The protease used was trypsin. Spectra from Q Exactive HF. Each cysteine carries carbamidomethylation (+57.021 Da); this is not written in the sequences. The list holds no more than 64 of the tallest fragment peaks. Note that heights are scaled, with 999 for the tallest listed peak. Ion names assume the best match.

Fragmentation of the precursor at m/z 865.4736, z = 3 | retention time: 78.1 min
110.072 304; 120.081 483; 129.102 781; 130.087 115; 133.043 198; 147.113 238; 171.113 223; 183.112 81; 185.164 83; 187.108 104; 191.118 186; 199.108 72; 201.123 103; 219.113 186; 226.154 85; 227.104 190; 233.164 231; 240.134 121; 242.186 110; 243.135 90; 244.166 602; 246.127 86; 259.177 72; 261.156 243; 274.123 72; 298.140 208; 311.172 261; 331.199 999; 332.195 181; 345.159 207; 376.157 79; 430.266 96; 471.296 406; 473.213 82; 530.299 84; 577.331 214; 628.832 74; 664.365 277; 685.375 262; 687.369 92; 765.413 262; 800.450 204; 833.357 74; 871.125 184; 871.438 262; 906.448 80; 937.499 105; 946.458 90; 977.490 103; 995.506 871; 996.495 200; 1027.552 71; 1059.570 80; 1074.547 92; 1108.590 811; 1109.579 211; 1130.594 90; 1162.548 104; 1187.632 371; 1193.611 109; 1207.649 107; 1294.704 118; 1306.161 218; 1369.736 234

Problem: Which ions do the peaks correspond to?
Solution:
120.08: imm(F)
129.10: y1-H2O
130.09: y1-NH3
147.11: y1
171.11: int. GL
183.11: int. LS-H2O
187.11: int. SV
201.12: int. LS
226.15: y2-H2O
242.19: b2
243.14: int. IE
244.17: y2
331.20: y3
430.27: y4
530.30: b9^2+
577.33: y5
664.37: y6
685.38: b13-H2O^2+
765.41: y7
800.45: b15^2+
977.49: y9-H2O
995.51: y9
1059.57: b9
1074.55: b20-NH3^2+
1108.59: y10
1130.59: b10
1187.63: b11
1207.65: y11
1294.70: y12
1369.74: b13-H2O

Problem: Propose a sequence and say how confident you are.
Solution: IKLIDM[+15.9949]LSEAGLSVIETTSFVSPK
Confidence: very strong, 99%
Next best: none

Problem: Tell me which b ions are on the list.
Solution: b2, b9, b10, b11 and b15.